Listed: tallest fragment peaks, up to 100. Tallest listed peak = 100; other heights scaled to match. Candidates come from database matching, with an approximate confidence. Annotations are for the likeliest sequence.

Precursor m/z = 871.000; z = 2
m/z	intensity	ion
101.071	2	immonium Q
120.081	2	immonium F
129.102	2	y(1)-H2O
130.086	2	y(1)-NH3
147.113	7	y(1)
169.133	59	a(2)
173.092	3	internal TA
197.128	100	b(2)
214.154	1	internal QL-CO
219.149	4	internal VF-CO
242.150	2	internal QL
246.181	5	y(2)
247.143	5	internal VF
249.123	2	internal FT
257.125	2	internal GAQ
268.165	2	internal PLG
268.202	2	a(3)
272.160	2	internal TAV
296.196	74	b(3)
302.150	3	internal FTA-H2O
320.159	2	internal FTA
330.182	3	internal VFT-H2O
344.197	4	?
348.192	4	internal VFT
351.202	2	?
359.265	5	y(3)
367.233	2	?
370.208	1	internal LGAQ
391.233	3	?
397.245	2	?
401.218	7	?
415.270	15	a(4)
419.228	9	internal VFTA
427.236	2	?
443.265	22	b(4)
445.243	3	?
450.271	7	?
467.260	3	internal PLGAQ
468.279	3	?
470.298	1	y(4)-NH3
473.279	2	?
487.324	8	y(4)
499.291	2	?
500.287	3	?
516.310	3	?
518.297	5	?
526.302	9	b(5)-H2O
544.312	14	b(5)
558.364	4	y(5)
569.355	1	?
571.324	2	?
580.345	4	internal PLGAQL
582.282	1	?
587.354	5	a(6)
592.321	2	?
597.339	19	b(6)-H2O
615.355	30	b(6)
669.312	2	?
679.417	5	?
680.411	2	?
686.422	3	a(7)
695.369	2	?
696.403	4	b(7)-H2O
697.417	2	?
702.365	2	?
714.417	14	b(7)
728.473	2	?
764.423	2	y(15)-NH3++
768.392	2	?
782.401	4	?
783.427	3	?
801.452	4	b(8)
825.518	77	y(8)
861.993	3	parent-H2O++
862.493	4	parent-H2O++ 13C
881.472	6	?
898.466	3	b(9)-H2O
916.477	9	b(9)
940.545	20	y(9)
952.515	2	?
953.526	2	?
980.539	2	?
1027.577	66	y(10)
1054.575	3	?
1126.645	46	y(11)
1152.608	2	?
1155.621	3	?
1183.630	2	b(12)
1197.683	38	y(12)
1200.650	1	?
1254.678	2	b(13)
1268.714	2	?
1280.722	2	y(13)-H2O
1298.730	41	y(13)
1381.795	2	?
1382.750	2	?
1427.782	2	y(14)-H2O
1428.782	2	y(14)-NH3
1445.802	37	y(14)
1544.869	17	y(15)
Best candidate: PVVFTAVSDPLGAQLVK
Assignment confidence: confident
PTMs: none; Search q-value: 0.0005

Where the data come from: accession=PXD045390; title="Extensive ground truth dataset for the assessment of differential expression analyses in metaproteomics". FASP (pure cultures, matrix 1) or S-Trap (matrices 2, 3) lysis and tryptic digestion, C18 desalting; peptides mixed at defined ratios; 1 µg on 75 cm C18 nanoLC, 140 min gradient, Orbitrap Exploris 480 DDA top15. Digestion was done with trypsin. MS2 spectra: HCD, acquired on Orbitrap Exploris 480.